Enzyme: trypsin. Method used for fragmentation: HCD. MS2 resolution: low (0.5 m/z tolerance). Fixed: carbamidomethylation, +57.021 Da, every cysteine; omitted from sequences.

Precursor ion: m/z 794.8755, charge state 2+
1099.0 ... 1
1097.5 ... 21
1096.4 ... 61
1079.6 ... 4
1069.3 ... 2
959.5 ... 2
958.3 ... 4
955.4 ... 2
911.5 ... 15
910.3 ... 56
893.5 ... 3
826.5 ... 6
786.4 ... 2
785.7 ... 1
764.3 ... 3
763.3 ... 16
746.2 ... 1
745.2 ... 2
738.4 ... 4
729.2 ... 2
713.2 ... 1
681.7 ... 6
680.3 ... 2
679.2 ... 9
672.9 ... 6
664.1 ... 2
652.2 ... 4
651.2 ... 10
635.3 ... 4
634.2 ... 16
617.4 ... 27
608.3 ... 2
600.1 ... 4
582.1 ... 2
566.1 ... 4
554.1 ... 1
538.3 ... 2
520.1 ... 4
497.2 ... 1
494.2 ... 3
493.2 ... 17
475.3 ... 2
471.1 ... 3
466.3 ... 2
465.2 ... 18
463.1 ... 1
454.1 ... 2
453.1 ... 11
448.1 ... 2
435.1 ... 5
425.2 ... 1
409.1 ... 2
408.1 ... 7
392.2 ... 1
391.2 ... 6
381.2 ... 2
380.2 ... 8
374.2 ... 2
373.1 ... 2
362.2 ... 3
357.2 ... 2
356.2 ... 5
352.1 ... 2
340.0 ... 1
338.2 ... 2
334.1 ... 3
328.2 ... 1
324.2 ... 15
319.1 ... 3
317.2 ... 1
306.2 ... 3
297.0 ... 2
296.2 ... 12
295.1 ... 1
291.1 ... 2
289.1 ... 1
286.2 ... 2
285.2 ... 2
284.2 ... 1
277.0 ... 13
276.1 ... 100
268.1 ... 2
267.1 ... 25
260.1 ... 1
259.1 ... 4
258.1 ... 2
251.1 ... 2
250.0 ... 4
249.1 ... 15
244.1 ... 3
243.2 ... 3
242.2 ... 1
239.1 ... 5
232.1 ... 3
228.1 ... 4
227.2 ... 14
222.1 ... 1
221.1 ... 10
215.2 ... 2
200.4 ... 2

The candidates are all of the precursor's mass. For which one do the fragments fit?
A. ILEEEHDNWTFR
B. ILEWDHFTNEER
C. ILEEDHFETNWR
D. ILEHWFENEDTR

ILEHWFENEDTR (D).

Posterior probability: 99%
Annotated peaks: 227.2 (b2), 258.1 (y2-H2O), 259.1 (y2-NH3), 276.1 (y2), 356.2 (b3), 374.2 (y3-NH3), 391.2 (y3), 392.2 (y3 isotope), 465.2 (a4), 493.2 (b4), 494.2 (b4 isotope), 520.1 (y4), 617.4 (y9 2+), 634.2 (y5), 635.3 (y5 isotope), 679.2 (b5), 680.3 (b5 isotope), 681.7 (y10 2+), 738.4 (y11 2+), 745.2 (y6-H2O), 763.3 (y6), 764.3 (y6 isotope), 826.5 (b6), 910.3 (y7), 911.5 (y7 isotope), 1069.3 (b8), 1096.4 (y8), 1097.5 (y8 isotope)